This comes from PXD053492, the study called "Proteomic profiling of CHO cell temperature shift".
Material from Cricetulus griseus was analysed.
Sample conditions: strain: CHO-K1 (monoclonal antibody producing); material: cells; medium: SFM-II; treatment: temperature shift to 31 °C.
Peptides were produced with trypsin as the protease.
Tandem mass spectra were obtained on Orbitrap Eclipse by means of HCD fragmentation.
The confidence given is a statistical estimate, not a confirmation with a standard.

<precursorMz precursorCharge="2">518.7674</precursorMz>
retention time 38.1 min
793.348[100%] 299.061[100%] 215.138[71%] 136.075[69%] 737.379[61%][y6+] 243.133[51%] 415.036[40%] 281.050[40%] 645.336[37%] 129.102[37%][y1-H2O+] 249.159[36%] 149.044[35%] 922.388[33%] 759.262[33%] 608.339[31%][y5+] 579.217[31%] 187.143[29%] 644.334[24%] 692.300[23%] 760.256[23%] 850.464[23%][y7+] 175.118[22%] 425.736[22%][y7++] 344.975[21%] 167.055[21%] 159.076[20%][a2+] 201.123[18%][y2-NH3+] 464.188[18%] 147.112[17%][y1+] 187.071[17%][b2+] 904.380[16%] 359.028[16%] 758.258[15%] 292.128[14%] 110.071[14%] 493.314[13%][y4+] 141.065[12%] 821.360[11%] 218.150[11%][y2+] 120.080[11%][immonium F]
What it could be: {"ADIEDFKAK": 0.99}
Molecular formula: C46H73N11O16; Precursor error: -3.3 ppm; Intensity explained: 23%; Cleavages seen: 6 of 8; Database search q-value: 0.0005; Precursor neutral mass: 1035.520 Da; Termini: one end was not made by the enzyme; Residues the ladder does not order: A1-D2, F6-K7